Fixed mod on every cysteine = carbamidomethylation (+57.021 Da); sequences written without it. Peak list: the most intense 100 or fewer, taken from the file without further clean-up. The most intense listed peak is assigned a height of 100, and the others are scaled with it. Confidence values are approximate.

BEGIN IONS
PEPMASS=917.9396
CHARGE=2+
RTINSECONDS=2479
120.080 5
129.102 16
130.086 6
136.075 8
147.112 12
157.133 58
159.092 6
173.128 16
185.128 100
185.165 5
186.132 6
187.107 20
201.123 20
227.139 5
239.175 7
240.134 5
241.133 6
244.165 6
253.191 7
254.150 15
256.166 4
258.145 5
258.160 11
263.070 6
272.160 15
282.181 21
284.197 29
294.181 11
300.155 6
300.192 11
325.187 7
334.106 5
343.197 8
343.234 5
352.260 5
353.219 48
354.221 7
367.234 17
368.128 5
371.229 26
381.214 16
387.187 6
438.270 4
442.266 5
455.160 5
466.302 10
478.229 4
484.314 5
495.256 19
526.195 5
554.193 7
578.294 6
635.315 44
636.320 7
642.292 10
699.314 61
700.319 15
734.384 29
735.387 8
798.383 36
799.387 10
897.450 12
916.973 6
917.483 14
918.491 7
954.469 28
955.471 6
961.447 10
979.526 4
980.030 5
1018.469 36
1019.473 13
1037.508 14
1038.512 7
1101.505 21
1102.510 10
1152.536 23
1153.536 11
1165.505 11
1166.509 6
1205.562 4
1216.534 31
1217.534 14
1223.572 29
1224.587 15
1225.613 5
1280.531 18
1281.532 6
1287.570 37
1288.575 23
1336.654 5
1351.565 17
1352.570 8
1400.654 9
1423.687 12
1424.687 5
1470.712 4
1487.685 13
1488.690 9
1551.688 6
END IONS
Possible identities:
1) AIVSLADM[Oxidation]GYVGM[Oxidation]NSFK, high
PTMs: oxidation on M8 and oxidation on M13 | Chemical formula: C80H127N19O26S2 | Calculated mass: 1833.8641 Da | Error: +0.3 ppm | Cleavages seen: 15 of 16 | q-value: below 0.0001 | From protein: Cell surface protein (CUC04_01265, A0A2G9IEI3) | Residues: 825-841
Peak assignments: F immonium (120.080); y1-H2O (129.102); y1-NH3 (130.086); Y immonium (136.075); y1 (147.112); a2 (157.133); internal SL-CO (173.128); b2 (185.128); b2 13C (186.132); internal VS (187.107); internal SL (201.123); internal SLA-H2O (254.150); internal DM[Oxidation] (263.070); internal SLA (272.160); internal IVS-H2O (282.181); b3 (284.197); y2 (294.181); internal LAD (300.155); internal IVS (300.192); internal ADM[Oxidation] (334.106); a4 (343.234); b4-H2O (353.219); b4-H2O 13C (354.221); internal M[Oxidation]GY (368.128); b4 (371.229); y3 (381.214); internal SLAD (387.187); b5-H2O (466.302); y4-NH3 (478.229); b5 (484.314); y4 (495.256); y5-CH4SO (578.294); y6-CH4SO (635.315); y6-CH4SO 13C (636.320); y5 (642.292); y6 (699.314); y6 13C (700.319); y7-CH4SO (734.384); y7-CH4SO 13C (735.387); y7 (798.383); y7 13C (799.387); y8-CH4SO (897.450); y9-CH4SO (954.469); y9-CH4SO 13C (955.471); y8 (961.447); y9 (1018.469); y9 13C (1019.473); y10-CH4SO (1101.505); y10-CH4SO 13C (1102.510); y10 (1165.505); y10 13C (1166.509); y11-CH4SO (1216.534); y11-CH4SO 13C (1217.534); y11 (1280.531); y11 13C (1281.532); y12-CH4SO (1287.570); y12-CH4SO 13C (1288.575); y12 (1351.565); y12 13C (1352.570); y13-CH4SO (1400.654); y14-CH4SO (1487.685); y14-CH4SO 13C (1488.690); y14 (1551.688)

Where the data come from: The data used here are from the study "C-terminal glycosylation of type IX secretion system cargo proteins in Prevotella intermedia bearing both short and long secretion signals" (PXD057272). The biological material was derived from Prevotella intermedia ATCC 25611 = DSM 20706. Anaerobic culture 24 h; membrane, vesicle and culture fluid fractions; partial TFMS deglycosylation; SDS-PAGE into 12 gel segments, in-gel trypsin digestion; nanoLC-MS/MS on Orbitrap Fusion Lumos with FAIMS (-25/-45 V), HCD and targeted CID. Cleaved with trypsin. Data acquired on Orbitrap Fusion Lumos.